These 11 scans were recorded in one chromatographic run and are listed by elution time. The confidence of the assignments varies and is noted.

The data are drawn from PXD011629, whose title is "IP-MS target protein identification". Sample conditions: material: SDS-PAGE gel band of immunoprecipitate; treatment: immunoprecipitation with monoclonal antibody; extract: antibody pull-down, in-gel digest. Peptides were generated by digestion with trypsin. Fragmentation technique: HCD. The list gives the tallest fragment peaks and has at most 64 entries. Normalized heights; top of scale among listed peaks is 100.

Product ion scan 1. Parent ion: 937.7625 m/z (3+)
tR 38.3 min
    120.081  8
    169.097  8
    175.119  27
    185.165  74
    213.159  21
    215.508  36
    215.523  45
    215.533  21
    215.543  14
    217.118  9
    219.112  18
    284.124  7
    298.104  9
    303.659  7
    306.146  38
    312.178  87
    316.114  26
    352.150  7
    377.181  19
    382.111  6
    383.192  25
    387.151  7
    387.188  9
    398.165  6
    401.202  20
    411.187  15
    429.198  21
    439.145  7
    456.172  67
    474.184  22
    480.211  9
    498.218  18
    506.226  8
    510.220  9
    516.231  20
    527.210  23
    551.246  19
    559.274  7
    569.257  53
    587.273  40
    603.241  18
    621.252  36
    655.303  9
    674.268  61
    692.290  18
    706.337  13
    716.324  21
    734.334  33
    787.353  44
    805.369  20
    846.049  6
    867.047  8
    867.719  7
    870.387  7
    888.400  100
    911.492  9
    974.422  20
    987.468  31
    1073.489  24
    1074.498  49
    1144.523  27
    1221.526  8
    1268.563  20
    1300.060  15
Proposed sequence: LVPADNEKGFDVASM(+15.99)M(+15.99)SVTLSC(+57.02)DHR
Confidence: 90%
Mods: oxidation on M15, oxidation on M16 and carbamidomethylation on C22; Error: -0.6 ppm; Matched intensity: 41%; Protein match: Dihydrolipoyllysine-residue acetyltransferase component of pyruvate dehydrogenase complex, mitochondrial (DLAT, P10515); Residues whose order the peaks leave open: L1-V2, P3-M15, S21-D23
Assigned peaks:
m/z 120.081: imm(F)
m/z 175.119: y(1)
m/z 185.165: a(2)
m/z 213.159: b(2)
m/z 284.124: PAD internal
m/z 312.178: y(2)
m/z 382.111: SM(+15.99)M(+15.99) internal
m/z 383.192: VPAD internal
m/z 398.165: PADN internal
m/z 527.210: PADNE internal
m/z 655.303: PADNEK internal
m/z 674.268: y(5)
m/z 787.353: y(6)
m/z 867.047: y(23)+++
m/z 870.387: y(7)-H2O
m/z 888.400: y(7)
m/z 987.468: y(8)
m/z 1074.498: y(9)
m/z 1221.526: y(10)
m/z 1300.060: y(23)++

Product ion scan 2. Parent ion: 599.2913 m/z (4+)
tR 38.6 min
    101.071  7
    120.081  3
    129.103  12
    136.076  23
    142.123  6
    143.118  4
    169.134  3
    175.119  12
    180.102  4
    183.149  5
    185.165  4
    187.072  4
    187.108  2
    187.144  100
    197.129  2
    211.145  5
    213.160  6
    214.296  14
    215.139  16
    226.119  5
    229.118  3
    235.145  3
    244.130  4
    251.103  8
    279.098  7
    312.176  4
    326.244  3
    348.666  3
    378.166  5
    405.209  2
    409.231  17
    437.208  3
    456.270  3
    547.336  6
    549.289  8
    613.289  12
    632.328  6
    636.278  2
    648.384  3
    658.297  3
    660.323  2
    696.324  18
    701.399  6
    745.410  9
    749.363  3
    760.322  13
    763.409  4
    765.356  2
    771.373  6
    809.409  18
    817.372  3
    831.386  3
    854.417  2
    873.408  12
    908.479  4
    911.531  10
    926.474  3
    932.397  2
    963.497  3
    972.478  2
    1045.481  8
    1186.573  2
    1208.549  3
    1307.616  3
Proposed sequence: TIIDKSSENGVDYVIM(+15.99)GM(+15.99)PHR
Confidence: 90%
Mods: oxidation on M16 and oxidation on M18; Error: +0.2 ppm; Matched intensity: 65%; Protein match: 2-oxoglutarate dehydrogenase complex component E1 (OGDH, Q02218); Residues whose order the peaks leave open: T1-I2, I3-S7, E8-Y13, G17-M18
Assigned peaks:
m/z 136.076: imm(Y)
m/z 175.119: y(1)
m/z 185.165: VI-CO internal
m/z 187.144: a(2)
m/z 197.129: b(2)-H2O
m/z 213.160: VI internal
m/z 215.139: b(2)
m/z 229.118: ID internal
m/z 244.130: DK internal
m/z 251.103: DY-CO internal
m/z 279.098: DY internal
m/z 312.176: y(2)
m/z 378.166: VDY internal
m/z 405.209: y(7)-CH4SO++
m/z 409.231: y(3)
m/z 437.208: y(7)++
m/z 549.289: y(5)-CH4SO
m/z 613.289: y(5)
m/z 696.324: y(6)-CH4SO
m/z 745.410: b(7)
m/z 760.322: y(6)
m/z 809.409: b(15)-NH3++
m/z 873.408: y(7)
m/z 908.479: y(8)-CH4SO
m/z 972.478: y(8)
m/z 1186.573: y(10)-CH4SO

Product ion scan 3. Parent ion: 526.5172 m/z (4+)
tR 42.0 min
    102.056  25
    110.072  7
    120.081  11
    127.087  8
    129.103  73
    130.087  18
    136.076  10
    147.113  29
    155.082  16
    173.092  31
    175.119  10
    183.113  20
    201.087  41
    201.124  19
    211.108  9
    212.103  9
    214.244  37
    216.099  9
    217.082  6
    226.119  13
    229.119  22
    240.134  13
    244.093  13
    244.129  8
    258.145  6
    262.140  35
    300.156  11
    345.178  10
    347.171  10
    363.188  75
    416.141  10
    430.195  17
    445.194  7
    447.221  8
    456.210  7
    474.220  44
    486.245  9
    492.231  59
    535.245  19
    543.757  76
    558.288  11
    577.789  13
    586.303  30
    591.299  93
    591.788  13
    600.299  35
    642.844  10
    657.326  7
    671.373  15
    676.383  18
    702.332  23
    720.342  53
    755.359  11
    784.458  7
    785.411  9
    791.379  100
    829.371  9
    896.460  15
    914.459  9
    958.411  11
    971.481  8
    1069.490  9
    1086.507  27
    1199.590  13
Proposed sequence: KEGDKINEGDLIAEVETDK
Confidence: 99%
Mods: none; Error: +0.8 ppm; Matched intensity: 78%; Residues whose order the peaks leave open: K1-E2, G3-D4
Assigned peaks:
m/z 102.056: imm(E)
m/z 129.103: y(1)-H2O
m/z 130.087: y(1)-NH3
m/z 147.113: y(1)
m/z 173.092: y(3)-H2O++
m/z 201.087: AE internal
m/z 201.124: DL-CO internal
m/z 216.099: NE-CO internal
m/z 217.082: TD internal
m/z 229.119: DL internal
m/z 240.134: b(2)-H2O
m/z 244.093: NE internal
m/z 244.129: y(2)-H2O
m/z 258.145: b(2)
m/z 262.140: y(2)
m/z 300.156: AEV internal
m/z 345.178: y(3)-H2O
m/z 363.188: y(3)
m/z 416.141: NEGD internal
m/z 430.195: b(4)
m/z 445.194: VETD internal
m/z 474.220: y(4)-H2O
m/z 486.245: b(9)++
m/z 492.231: y(4)
m/z 535.245: b(10)-NH3++
m/z 543.757: b(10)++
m/z 558.288: b(5)
m/z 591.299: y(5)
m/z 591.788: b(11)-NH3++
m/z 600.299: b(11)++
m/z 671.373: b(6)
m/z 702.332: y(6)-H2O
m/z 720.342: y(6)
m/z 785.411: b(7)
m/z 791.379: y(7)
m/z 914.459: b(8)
m/z 971.481: b(9)
m/z 1069.490: b(10)-NH3
m/z 1086.507: b(10)
m/z 1199.590: b(11)

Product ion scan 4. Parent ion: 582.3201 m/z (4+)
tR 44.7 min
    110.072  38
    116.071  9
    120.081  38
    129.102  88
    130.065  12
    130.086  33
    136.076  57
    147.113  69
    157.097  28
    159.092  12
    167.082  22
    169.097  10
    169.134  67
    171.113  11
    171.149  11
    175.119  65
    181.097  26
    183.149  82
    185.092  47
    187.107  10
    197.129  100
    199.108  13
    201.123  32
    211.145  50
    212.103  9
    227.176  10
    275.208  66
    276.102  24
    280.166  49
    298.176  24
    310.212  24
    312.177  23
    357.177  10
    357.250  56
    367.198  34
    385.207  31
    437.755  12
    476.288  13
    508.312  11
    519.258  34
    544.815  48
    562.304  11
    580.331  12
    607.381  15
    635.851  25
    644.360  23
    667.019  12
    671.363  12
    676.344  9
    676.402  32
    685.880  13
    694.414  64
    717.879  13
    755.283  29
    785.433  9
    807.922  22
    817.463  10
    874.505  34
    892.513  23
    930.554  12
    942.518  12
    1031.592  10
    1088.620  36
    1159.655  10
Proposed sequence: VPLPSLSPTM(+15.99)QAGTIARWEKK
Confidence: 98%
Mods: oxidation on M10; Error: -0.1 ppm; Matched intensity: 71%; Protein match: Dihydrolipoyllysine-residue acetyltransferase component of pyruvate dehydrogenase complex, mitochondrial (DLAT, P10515); Residues whose order the peaks leave open: V1-P2, P4-L6, P8-T9, A16-E19
Assigned peaks:
m/z 129.102: y(1)-H2O
m/z 130.086: y(1)-NH3
m/z 147.113: y(1)
m/z 157.097: PS-CO internal
m/z 159.092: imm(W)
m/z 167.082: PS-H2O internal
m/z 169.134: a(2)
m/z 171.113: PT-CO internal
m/z 181.097: PT-H2O internal
m/z 183.149: PL-CO internal
m/z 185.092: PS internal
m/z 197.129: b(2)
m/z 199.108: PT internal
m/z 201.123: SL internal
m/z 211.145: PL internal
m/z 275.208: y(2)
m/z 276.102: M(+15.99)Q internal
m/z 280.166: LPS-H2O internal
m/z 298.176: LPS internal
m/z 310.212: b(3)
m/z 385.207: PSLS internal
m/z 476.288: b(5)-H2O
m/z 508.312: PLPSL internal
m/z 544.815: y(9)++
m/z 580.331: y(10)++
m/z 607.381: b(6)
m/z 635.851: y(11)-NH3++
m/z 644.360: y(11)++
m/z 676.402: b(7)-H2O
m/z 685.880: y(12)-CH4SO++
m/z 694.414: b(7)
m/z 717.879: y(12)++
m/z 807.922: y(14)-H2O++
m/z 817.463: y(6)
m/z 874.505: b(9)-H2O
m/z 892.513: b(9)
m/z 930.554: y(7)
m/z 1031.592: y(8)
m/z 1088.620: y(9)
m/z 1159.655: y(10)

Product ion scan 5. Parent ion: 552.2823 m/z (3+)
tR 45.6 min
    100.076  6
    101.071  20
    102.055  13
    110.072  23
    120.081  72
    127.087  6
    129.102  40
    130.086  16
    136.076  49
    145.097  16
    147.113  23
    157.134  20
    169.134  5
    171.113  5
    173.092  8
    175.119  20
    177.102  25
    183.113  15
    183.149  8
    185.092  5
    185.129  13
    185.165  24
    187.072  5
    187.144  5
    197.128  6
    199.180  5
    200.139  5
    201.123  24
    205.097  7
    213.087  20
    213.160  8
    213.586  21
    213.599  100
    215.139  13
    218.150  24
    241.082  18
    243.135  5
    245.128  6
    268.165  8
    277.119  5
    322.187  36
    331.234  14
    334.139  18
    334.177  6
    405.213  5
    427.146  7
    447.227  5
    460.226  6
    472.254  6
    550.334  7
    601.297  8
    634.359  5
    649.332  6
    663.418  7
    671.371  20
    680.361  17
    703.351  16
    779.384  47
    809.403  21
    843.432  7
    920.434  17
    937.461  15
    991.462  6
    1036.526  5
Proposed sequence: ATIGFEVQEEGYLAK
Confidence: 99%
Mods: none; Error: +0.0 ppm; Matched intensity: 45%; Residues whose order the peaks leave open: A1-T2, I3-E6, E10-Y12
Assigned peaks:
m/z 101.071: imm(Q)
m/z 102.055: imm(E)
m/z 120.081: imm(F)
m/z 129.102: y(1)-H2O
m/z 130.086: y(1)-NH3
m/z 136.076: imm(Y)
m/z 145.097: a(2)
m/z 147.113: y(1)
m/z 173.092: b(2)
m/z 200.139: y(2)-H2O
m/z 201.123: y(2)-NH3
m/z 218.150: y(2)
m/z 268.165: b(3)-H2O
m/z 331.234: y(3)
m/z 334.139: GFE internal
m/z 334.177: GYL internal
m/z 405.213: GYLA internal
m/z 447.227: IGFE internal
m/z 460.226: y(8)-H2O++
m/z 472.254: b(5)-H2O
m/z 601.297: b(6)-H2O
m/z 680.361: y(6)
m/z 809.403: y(7)
m/z 920.434: y(8)-NH3
m/z 937.461: y(8)
m/z 1036.526: y(9)

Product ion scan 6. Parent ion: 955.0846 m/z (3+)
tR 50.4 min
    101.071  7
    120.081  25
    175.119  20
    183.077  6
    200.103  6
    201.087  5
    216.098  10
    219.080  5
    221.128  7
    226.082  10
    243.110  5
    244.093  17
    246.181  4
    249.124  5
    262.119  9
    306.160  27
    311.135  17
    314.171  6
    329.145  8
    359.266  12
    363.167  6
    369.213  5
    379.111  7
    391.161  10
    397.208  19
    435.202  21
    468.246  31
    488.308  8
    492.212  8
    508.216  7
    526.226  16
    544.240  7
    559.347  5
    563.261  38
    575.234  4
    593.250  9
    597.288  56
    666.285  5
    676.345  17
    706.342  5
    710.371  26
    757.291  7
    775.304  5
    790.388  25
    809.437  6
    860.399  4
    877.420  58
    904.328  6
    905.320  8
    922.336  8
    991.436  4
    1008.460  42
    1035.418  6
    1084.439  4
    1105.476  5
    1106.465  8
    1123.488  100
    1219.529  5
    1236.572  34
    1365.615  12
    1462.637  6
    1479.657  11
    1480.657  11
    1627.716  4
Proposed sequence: EAQNTC(+57.02)AM(+15.99)LTTFNEIDMSNIQEMR
Confidence: 99%
Mods: carbamidomethylation on C6 and oxidation on M8; Error: +0.9 ppm; Matched intensity: 75%; Protein match: Dihydrolipoyllysine-residue succinyltransferase component of 2-oxoglutarate dehydrogenase complex, mitochondrial (DLST, P36957); Residues whose order the peaks leave open: E1-A2, N4-T5, C6-A7, T10-F12
Assigned peaks:
m/z 101.071: imm(Q)
m/z 120.081: imm(F)
m/z 175.119: y(1)
m/z 183.077: b(2)-H2O
m/z 200.103: AQ internal
m/z 201.087: b(2)
m/z 216.098: NT internal
m/z 219.080: AM(+15.99) internal
m/z 221.128: TF-CO internal
m/z 226.082: NE-H2O internal
m/z 243.110: QN internal
m/z 244.093: NE internal
m/z 249.124: TF internal
m/z 262.119: FN internal
m/z 306.160: y(2)
m/z 311.135: b(3)-H2O
m/z 329.145: b(3)
m/z 363.167: TFN internal
m/z 379.111: C(+57.02)AM(+15.99) internal
m/z 391.161: FNE internal
m/z 435.202: y(3)
m/z 492.212: TFNE internal
m/z 526.226: b(5)-H2O
m/z 544.240: b(5)
m/z 563.261: y(4)
m/z 676.345: y(5)
m/z 757.291: b(7)-H2O
m/z 775.304: b(7)
m/z 790.388: y(6)
m/z 860.399: y(7)-NH3
m/z 877.420: y(7)
m/z 904.328: b(8)-H2O
m/z 905.320: b(8)-NH3
m/z 922.336: b(8)
m/z 991.436: y(8)-NH3
m/z 1008.460: y(8)
m/z 1035.418: b(9)
m/z 1105.476: y(9)-H2O
m/z 1106.465: y(9)-NH3
m/z 1123.488: y(9)
m/z 1236.572: y(10)
m/z 1365.615: y(11)
m/z 1462.637: y(12)-NH3
m/z 1479.657: y(12)
m/z 1480.657: y(12) isotope

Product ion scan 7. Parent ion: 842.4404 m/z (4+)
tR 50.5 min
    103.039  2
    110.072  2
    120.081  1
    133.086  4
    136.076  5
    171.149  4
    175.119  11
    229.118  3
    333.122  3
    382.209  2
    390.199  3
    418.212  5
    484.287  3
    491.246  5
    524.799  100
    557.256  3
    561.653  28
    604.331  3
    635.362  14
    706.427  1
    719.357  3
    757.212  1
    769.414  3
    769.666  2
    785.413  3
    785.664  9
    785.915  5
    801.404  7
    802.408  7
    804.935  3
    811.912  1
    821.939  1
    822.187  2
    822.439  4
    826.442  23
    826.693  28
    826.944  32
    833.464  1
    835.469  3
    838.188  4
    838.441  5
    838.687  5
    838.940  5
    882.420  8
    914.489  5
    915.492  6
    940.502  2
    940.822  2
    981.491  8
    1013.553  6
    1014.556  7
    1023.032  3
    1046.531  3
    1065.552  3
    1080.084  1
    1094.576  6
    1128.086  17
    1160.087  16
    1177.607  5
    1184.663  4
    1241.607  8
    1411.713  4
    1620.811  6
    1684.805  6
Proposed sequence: VEVRPMM(+15.99)YVALTYDHRLIDGREAVTFLR
Confidence: 45%
Lower-ranked matches: VEVRPM(+15.99)MYVALTYDHRLIDGREAVTFLR (45%)
The peaks do not settle the modification site.
Assigned peaks (best match):
m/z 110.072: imm(H)
m/z 120.081: imm(F)
m/z 136.076: imm(Y)
m/z 175.119: y(1)
m/z 229.118: b(2)
m/z 484.287: b(4)
m/z 524.799: y(9)++
m/z 561.653: y(14)+++
m/z 706.427: y(6)
m/z 785.413: y(26)++++
m/z 785.664: y(26)++++ isotope
m/z 785.915: y(26)++++ 2nd isotope
m/z 826.442: precursor-CH4SO++++
m/z 826.693: precursor-CH4SO++++ isotope
m/z 826.944: precursor-CH4SO++++ 2nd isotope
m/z 833.464: y(14)-NH3++
m/z 835.469: y(7)
m/z 838.188: precursor-NH3++++
m/z 838.441: precursor-NH3++++ isotope
m/z 838.687: precursor-NH3++++ 2nd isotope
m/z 838.940: precursor-NH3++++ 3rd isotope
m/z 1023.032: y(17)-NH3++
m/z 1160.087: b(19)++
m/z 1620.811: b(14)-CH4SO
m/z 1684.805: b(14)

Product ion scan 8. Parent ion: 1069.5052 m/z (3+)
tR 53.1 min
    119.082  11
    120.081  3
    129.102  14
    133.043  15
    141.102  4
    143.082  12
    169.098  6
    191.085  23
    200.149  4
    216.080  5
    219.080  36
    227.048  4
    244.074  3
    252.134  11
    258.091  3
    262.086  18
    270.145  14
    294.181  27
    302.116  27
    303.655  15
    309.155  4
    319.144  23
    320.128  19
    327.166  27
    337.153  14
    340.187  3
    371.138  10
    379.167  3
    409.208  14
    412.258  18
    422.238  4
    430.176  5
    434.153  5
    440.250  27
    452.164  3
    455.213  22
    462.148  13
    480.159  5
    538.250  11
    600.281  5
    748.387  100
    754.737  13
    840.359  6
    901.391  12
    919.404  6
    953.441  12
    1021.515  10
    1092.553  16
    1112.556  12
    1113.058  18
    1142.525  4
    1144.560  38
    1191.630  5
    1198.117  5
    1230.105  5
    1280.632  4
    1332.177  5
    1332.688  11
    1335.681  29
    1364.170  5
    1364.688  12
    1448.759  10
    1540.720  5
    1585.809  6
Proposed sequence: SMTC(+57.02)PATGIPEDM(+15.99)LTHIGSVASSVPLEDFK
Confidence: 90%
Mods: carbamidomethylation on C4 and oxidation on M13; Error: -1.4 ppm; Matched intensity: 76%; Protein match: 2-oxoglutarate dehydrogenase-like, mitochondrial (OGDHL, Q9ULD0); Residues whose order the peaks leave open: S1-M2, P5-I9, P10-T15, G18-S19, S22-V24, P25-L26, F29-K30
Assigned peaks:
m/z 120.081: imm(F)
m/z 129.102: y(1)-H2O
m/z 133.043: imm(C(cam))
m/z 141.102: PA-CO internal
m/z 169.098: PA internal
m/z 191.085: a(2)
m/z 219.080: b(2)
m/z 244.074: TC(+57.02)-H2O internal
m/z 252.134: PAT-H2O internal
m/z 258.091: C(+57.02)P internal
m/z 262.086: TC(+57.02) internal
m/z 270.145: PAT internal
m/z 294.181: y(2)
m/z 302.116: b(3)-H2O
m/z 320.128: b(3)
m/z 327.166: PATG internal
m/z 340.187: IPE internal
m/z 409.208: y(3)
m/z 430.176: TC(+57.02)PA internal
m/z 440.250: PATGI internal
m/z 452.164: a(4)
m/z 455.213: IPED internal
m/z 462.148: b(4)-H2O
m/z 480.159: b(4)
m/z 538.250: y(4)
m/z 748.387: y(6)
m/z 901.391: b(9)-H2O
m/z 919.404: b(9)
m/z 1021.515: y(9)
m/z 1092.553: y(10)
m/z 1112.556: y(21)-CH4SO++
m/z 1113.058: y(21)-CH4SO++ isotope
m/z 1144.560: y(21)++
m/z 1191.630: y(11)
m/z 1332.177: y(26)-CH4SO++
m/z 1332.688: y(26)-CH4SO++ isotope
m/z 1335.681: y(13)
m/z 1364.170: y(26)++
m/z 1448.759: y(14)
m/z 1585.809: y(15)

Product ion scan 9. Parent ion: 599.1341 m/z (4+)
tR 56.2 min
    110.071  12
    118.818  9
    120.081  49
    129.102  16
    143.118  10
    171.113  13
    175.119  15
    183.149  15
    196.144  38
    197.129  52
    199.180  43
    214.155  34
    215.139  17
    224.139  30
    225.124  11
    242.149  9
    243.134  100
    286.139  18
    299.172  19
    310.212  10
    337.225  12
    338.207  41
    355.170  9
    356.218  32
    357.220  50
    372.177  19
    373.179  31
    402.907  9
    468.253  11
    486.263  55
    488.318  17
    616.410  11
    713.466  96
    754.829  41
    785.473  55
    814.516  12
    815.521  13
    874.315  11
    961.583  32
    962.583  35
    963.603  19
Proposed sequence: QILLPFRKPLIIFTPKSLLR
Confidence: 90%
Mods: none; Error: -0.6 ppm; Matched intensity: 39%; Residues whose order the peaks leave open: Q1-I2, P5-I12, S17-L19
Assigned peaks:
m/z 120.081: imm(F)
m/z 175.119: y(1)
m/z 214.155: a(2)
m/z 224.139: b(2)-H2O
m/z 225.124: b(2)-NH3
m/z 242.149: b(2)
m/z 337.225: b(3)-H2O
m/z 338.207: b(3)-NH3
m/z 488.318: y(4)
m/z 616.410: y(5)
m/z 713.466: y(6)
m/z 814.516: y(7)
m/z 815.521: y(7) isotope
m/z 961.583: y(8)
m/z 962.583: y(8) isotope
m/z 963.603: y(16)++

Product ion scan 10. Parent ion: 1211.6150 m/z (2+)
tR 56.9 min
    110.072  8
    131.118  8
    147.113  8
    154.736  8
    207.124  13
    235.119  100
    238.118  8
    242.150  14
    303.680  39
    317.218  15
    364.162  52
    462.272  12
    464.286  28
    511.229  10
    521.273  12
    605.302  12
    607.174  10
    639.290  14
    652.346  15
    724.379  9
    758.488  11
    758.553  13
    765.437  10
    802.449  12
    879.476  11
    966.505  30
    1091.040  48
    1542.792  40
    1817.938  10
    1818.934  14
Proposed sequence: LQPHEFQGGTFTISNLGMFGIK
Confidence: 90%
Mods: none; Error: +0.1 ppm; Matched intensity: 76%; Protein match: Dihydrolipoyllysine-residue acetyltransferase component of pyruvate dehydrogenase complex, mitochondrial (DLAT, P10515); Residues whose order the peaks leave open: L1-Q2, P3-E5, F6-Q7, G8-I13, G17-M18, G20-I21
Assigned peaks:
m/z 110.072: imm(H)
m/z 147.113: y(1)
m/z 207.124: PH-CO internal
m/z 235.119: PH internal
m/z 242.150: b(2)
m/z 317.218: y(3)
m/z 364.162: PHE internal
m/z 464.286: y(4)
m/z 511.229: PHEF internal
m/z 605.302: b(5)
m/z 639.290: PHEFQ internal
m/z 652.346: y(6)
m/z 765.437: y(7)
m/z 879.476: y(8)
m/z 966.505: y(9)
m/z 1091.040: y(20)++
m/z 1542.792: y(15)
m/z 1817.938: y(17)
m/z 1818.934: y(17) isotope

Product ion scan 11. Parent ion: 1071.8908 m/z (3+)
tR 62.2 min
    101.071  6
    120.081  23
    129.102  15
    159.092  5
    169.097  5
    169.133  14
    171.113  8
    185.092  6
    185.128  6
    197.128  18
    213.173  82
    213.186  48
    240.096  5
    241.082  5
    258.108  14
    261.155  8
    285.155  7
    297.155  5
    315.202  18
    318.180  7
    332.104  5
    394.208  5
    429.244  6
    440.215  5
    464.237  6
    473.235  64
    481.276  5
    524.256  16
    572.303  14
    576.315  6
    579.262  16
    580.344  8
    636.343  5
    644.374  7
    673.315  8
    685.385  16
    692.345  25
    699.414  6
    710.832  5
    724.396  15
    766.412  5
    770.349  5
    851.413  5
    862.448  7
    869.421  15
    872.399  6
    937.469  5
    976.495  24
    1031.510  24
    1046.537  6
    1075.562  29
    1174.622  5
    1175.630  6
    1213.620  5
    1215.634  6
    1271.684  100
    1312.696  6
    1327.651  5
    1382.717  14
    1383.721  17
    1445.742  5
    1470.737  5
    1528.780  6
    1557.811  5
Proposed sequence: LGFM(+15.99)SAFVKASAFALQEQPVVNAVIDDTTK
Confidence: 90%
Mods: oxidation on M4; Error: +2.4 ppm; Matched intensity: 43%; Protein match: Dihydrolipoyllysine-residue succinyltransferase component of 2-oxoglutarate dehydrogenase complex, mitochondrial (DLST, P36957); Residues whose order the peaks leave open: L1-G2, M4-F7, K9-L15, E17-Q18, A23-V24, D27-K30
Assigned peaks:
m/z 101.071: imm(Q)
m/z 120.081: imm(F)
m/z 129.102: y(1)-H2O
m/z 171.113: b(2)
m/z 285.155: VNA internal
m/z 318.180: b(3)
m/z 464.237: y(4)
m/z 481.276: PVVNA internal
m/z 579.262: y(5)
m/z 580.344: PVVNAV internal
m/z 636.343: y(12)++
m/z 692.345: y(6)
m/z 770.349: b(7)
m/z 851.413: b(8)-H2O
m/z 862.448: y(8)
m/z 869.421: b(8)
m/z 976.495: y(9)
m/z 1075.562: y(10)
m/z 1174.622: y(11)
m/z 1175.630: y(11) isotope
m/z 1271.684: y(12)
m/z 1382.717: y(13)-NH3
m/z 1383.721: y(13)-NH3 isotope
m/z 1528.780: y(14)
m/z 1557.811: b(15)